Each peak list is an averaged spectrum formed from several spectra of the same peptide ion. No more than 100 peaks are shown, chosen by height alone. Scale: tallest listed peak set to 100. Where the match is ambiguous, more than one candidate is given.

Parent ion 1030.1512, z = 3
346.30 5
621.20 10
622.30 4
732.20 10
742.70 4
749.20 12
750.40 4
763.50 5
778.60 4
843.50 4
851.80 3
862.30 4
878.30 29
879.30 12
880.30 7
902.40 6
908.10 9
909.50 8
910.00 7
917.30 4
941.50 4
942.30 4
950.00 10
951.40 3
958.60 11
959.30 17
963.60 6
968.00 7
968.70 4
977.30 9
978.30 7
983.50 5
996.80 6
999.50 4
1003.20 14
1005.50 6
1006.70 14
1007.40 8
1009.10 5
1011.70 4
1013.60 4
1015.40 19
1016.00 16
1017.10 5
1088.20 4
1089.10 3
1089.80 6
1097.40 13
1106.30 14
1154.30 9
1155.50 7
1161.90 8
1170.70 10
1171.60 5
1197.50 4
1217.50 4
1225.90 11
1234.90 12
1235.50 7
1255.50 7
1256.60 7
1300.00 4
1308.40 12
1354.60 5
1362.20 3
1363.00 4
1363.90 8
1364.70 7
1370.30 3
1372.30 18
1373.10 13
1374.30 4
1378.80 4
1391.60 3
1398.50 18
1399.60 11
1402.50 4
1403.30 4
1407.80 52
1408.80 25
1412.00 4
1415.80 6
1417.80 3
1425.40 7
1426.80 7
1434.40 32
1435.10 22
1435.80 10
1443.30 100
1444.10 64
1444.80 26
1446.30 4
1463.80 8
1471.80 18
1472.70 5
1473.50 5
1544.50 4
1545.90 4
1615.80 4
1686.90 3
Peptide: ISFPAEFHSQTAVEAAM[Oxidation]TLYEQM[Oxidation]QAAGK (prob. 99%)
Modifications: oxidation on M17 and oxidation on M23 | Molecular formula: C135H206N34O45S2 | Intensity explained: 51% | Protein match: 2-methylcitrate dehydratase (prpD, P77243) | Location: 285-312 | Order taken from the database: I1-S2, F3-A15, L19-Y20
Peak assignments: 621.20 is y6, 622.30 is y6 M+1, 732.20 is y7-NH3, 749.20 is y7, 878.30 is y8, 879.30 is y8 M+1, 917.30 is b17 2+, 959.30 is b18-NH3 2+ or b18-H2O 2+, 968.00 is b18 2+, 1015.40 is b19-H2O 2+, 1097.40 is b20-NH3 2+ or b20-H2O 2+, 1106.30 is b20 2+, 1154.30 is y10, 1155.50 is y10 M+1, 1170.70 is b21 2+, 1225.90 is b22-NH3 2+ or b22-H2O 2+, 1234.90 is b22 2+, 1255.50 is y11, 1256.60 is y11 M+1, 1308.40 is b23 2+, 1372.30 is b24 2+, 1398.50 is b13-NH3 or b25-H2O 2+, 1402.50 is y12, 1407.80 is b25 2+, 1434.40 is b26-H2O 2+ or b26-NH3 2+, 1435.80 is y26-H2O 2+, 1443.30 is b26 2+, 1444.80 is y26 2+, 1471.80 is b27 2+, 1473.50 is y13, 1615.80 is b15

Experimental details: Biological source: Escherichia coli. Fragmentation: CID. Fragments were measured at unit resolution, so match them within 0.5 m/z.